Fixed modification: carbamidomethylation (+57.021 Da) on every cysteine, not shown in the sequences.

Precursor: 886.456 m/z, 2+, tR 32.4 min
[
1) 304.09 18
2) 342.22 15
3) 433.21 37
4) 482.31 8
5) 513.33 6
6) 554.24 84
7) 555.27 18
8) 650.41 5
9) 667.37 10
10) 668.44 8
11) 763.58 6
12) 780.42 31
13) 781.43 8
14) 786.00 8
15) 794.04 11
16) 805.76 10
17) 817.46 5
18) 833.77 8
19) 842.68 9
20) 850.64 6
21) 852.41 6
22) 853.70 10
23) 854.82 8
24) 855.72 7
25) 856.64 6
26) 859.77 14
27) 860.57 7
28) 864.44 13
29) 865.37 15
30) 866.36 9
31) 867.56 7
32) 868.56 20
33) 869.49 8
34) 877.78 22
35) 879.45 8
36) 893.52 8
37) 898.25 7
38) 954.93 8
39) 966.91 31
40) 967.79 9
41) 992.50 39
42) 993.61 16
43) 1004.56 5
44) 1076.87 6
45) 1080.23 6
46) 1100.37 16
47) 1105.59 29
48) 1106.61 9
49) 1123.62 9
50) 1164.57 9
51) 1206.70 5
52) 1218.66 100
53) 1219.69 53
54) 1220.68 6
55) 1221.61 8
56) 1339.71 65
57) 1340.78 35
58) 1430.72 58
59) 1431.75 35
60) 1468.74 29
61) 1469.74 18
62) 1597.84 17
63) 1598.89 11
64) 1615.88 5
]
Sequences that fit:
1) ANRPDIIIVMTDEER | firm
Mods: none; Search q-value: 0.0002
Fragment annotation:
ion	m/z
y2	304.09
y3	433.21
y7	879.45
y8	992.50
y9	1105.59
y10	1218.66
y12	1430.72
y13(2+)	794.04
b3	342.22
b5	554.24
b6	667.37
b8	893.52
b10	1123.62
b12	1339.71
b13	1468.74
b14	1597.84
b6-17	650.41
b11-18	1206.70
b7 or y6	780.42
parent-18(2+)	877.78
b5 13C	555.27
y8 13C	993.61
y10 13C	1219.69
b12 13C	1340.78
y12 13C	1431.75
b13 13C	1469.74
b14 13C	1598.89

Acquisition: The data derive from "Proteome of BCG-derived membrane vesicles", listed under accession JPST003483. The sample is from Mycobacterium tuberculosis variant bovis BCG. The proteomes of membrane vesicles (extracellular vesicles) from Mycobacterium bovis BCG were compared between two culture conditions: static culture in Sauton's medium, used for vaccine production, and planktonic culture in Mueller-Hinton II broth. Two samples came from each condition. Sample conditions: strain: BCG; material: membrane vesicles; extract: SDS-PAGE in-gel tryptic digest. Enzyme used for proteolysis: trypsin. Instrument: LTQ Orbitrap Velos Pro. Low-resolution MS/MS; allow 0.5 m/z on fragment masses.